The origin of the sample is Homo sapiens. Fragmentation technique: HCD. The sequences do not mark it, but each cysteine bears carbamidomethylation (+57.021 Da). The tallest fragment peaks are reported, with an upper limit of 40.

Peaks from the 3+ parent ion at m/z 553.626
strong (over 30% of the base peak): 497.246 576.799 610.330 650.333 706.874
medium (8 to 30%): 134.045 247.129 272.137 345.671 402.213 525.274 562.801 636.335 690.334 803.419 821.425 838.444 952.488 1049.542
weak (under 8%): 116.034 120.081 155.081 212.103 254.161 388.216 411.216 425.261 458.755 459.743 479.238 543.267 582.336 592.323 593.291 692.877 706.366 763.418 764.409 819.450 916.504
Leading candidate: RPQDLPGGPPHFILD
Confidence: very strong
Modifications: none
Formula: C76H115N21O21
Calculated mass: 1657.8576 Da
Share of listed intensity explained: 80%
Bonds covered: 11 of 14
Protein: Calpain-13 (CAPN13, Q6MZZ7)
Taxon: Homo sapiens
Residues whose order the peaks leave open: R1-P2, Q3-D4, P10-H11
Assignments:
ion	m/z
y1	134.05
y2	247.13
y7	838.44
y9	952.49
y10	1049.54
y10++	525.27
b2	254.16
b4	497.25
b5	610.33
b7	764.41
b8	821.43
b8++	411.22
b9++	459.74
b11++	576.80
b12++	650.33
b13++	706.87
b14++	763.42
y1-H2O	116.03
b4-H2O	479.24
b5-H2O	592.32
b8-H2O	803.42
b8-H2O++	402.21
a5	582.34
internal PG	155.08
internal PGG	212.10
internal PGGPPH	543.27
immonium F	120.08